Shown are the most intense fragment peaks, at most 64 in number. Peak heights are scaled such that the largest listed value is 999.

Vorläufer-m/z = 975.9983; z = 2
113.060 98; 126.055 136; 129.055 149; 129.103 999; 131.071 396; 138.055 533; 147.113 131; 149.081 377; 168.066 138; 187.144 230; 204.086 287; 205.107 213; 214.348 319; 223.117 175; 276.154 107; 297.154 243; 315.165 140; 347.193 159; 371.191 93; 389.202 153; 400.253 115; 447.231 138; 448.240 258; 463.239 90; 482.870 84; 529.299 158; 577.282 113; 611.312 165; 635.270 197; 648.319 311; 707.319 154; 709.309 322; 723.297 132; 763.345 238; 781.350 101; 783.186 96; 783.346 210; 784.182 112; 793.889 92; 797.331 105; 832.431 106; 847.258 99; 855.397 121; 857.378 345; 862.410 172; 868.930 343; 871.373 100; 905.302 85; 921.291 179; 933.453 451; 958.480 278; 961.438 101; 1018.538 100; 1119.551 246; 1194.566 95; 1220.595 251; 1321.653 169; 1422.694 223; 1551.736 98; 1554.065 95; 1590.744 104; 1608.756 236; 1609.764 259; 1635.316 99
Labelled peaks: 147.113 is y1+ +K, 276.154 is y2+ +E, 347.193 is y3+ +A, 448.240 is y4+ +T, 577.282 is y5+ +E, 648.319 is y6+ +A, 763.345 is y7+ +D, 862.410 is y8+ +V, 933.453 is y9+ +A, 1119.551 is y10+ +K(cm), 1220.595 is y11+ +T, 1321.653 is y12+ +T, 1422.694 is y13+ +T, 1551.736 is y14+ +E, 1608.756 is y15+ +G, 868.930 is y16++ +K, 400.253 is b4+, 529.299 is b5+ +E, 832.431 is b8+ +TTT, 1018.538 is b9+ +K(cm), 129.103 is y1-H2O+, 1590.744 is y15-H2O+, 793.889 is b15-H2O++, 187.144 is a2+, 297.154 is internal KGE-H2O, 315.165 is internal KGE, 371.191 is internal TTK(cm)-H2O, 389.202 is internal TTK(cm), 1609.764 is y15+ isotope
Possible peptides:
* TLKGETTTK(cm)AVDAETAEK | 75%
Precursor neutral mass: 1949.982 Da

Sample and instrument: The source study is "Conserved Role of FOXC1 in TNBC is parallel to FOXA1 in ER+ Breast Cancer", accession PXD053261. Species sampled: Homo sapiens. The sample: strain: Hs578t; material: cells (chromatin lysate); health: triple-negative breast cancer; medium: DMEM/F-12 with 10% FBS; treatment: anti-FOXC1 pull-down; extract: RIME immunoprecipitation, on-bead tryptic digest. The sample was digested using trypsin. Mass spectrometer Q Exactive HF, fragmentation HCD.